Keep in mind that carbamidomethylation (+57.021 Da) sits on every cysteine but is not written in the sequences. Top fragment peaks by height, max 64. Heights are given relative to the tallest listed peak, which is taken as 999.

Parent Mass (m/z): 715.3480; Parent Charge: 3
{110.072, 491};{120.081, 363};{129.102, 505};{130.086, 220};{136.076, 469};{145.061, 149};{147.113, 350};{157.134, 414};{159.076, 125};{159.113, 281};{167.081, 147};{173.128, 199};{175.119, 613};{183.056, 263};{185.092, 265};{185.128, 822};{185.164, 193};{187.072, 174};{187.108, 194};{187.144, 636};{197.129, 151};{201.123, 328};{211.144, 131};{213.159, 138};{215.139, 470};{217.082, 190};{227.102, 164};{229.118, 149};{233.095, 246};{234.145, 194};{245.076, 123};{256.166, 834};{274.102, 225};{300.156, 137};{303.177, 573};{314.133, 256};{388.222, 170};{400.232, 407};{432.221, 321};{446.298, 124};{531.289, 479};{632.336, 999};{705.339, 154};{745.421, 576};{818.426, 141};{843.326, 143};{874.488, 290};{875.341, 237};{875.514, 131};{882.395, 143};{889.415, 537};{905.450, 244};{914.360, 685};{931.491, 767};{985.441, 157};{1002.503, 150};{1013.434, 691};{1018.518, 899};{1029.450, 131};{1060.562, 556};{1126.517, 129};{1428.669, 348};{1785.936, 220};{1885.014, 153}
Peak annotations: y1 at 175.119 | y2 at 303.177 | y3 at 432.221 | y4 at 531.289 | y5 at 632.336 | y6 at 745.421 | y8 at 931.491 | y9 at 1018.518 | b8 at 843.326 | b9 at 914.360 | b10 at 1013.434 | b11 at 1126.517 | a10 at 985.441 | int SGE at 274.102 | int GEL at 300.156 | imm H at 110.072
Candidate peptides:
1. MSEDGHSVAVLSGELTVEQR (prob. 0.99)
Molecular formula: C88H146N26O34S; Theoretical neutral mass: 2143.0215 Da; Matched intensity: 37%; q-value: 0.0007; Source protein: RNA helicase (LOC118263311, A0A2H1VLL7); Protein's organism: Spodoptera frugiperda

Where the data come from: Species in the dataset: Spodoptera frugiperda and Trichoplusia ni. Conditions of this sample: strain: Sf21; material: cells; extract: tryptic peptides, high pH reversed-phase prefractionated; method: MaxQuant Andromeda peak list, HCD FTMS. Protease for the digest: trypsin. The peak lists were processed by MaxQuant, which moves fragments of known charge to their 1+ m/z.